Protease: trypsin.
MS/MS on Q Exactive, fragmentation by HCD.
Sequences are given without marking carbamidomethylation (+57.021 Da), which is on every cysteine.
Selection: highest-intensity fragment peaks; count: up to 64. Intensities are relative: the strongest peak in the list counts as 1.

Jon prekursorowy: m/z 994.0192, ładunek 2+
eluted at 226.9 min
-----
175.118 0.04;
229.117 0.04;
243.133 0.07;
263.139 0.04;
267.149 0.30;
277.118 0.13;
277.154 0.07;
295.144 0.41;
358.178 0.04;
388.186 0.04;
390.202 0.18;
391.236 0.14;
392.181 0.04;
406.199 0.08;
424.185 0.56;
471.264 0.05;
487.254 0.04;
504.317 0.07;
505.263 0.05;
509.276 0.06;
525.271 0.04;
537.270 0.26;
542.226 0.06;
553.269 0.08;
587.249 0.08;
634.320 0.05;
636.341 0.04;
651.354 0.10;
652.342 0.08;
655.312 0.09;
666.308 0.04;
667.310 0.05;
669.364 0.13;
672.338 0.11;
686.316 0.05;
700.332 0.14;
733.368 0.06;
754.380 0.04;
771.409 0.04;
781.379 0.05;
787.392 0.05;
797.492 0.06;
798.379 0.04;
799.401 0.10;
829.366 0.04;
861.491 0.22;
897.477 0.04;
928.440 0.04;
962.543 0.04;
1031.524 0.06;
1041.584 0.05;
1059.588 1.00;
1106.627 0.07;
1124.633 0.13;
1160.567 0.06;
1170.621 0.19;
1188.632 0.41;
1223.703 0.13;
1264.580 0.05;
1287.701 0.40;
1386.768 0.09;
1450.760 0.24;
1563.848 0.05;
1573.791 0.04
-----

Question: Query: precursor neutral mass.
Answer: Evaluating 2 × (m/z − 1.00728) gives 1986.024 Da.

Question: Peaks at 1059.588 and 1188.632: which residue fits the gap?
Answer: The gap amounts to 129.044; the matching residue is glutamate (E) at residue mass 129.043.

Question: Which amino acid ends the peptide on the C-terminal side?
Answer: Lysine, symbol K.

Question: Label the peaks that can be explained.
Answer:
391.24: y3+ +PFK
504.32: y4+ +L
651.35: y5+ +M(ox)
861.49: y7+ +PI
962.54: y8+ +T
1059.59: y9+ +P
1188.63: y10+ +E
1287.70: y11+ +V
1450.76: y12+ +Y
1563.85: y13+ +L
295.14: b2+ +FF
424.19: b3+ +E
537.27: b4+ +L
700.33: b5+ +Y
799.40: b6+ +V
928.44: b7+ +E
277.15: y2-NH3+
634.32: y5-NH3+
797.49: y7-CH4SO+
1041.58: y9-H2O+
1124.63: y10-CH4SO+
1170.62: y10-H2O+
1223.70: y11-CH4SO+
1386.77: y12-CH4SO+
267.15: a2+
509.28: a4+
672.34: a5+
771.41: a6+
229.12: internal VE
243.13: internal EL
263.14: internal YV
277.12: internal FE
358.18: internal PIM(ox)
388.19: internal ELY-H2O
390.20: internal FEL
392.18: internal YVE
406.20: internal ELY
471.26: internal PIM(ox)L
505.26: internal ELYV
553.27: internal FELY
669.36: internal PTPIM(ox)L

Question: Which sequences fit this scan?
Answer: FFELYVEPTPIM(ox)LPFK
Reliability: 0.99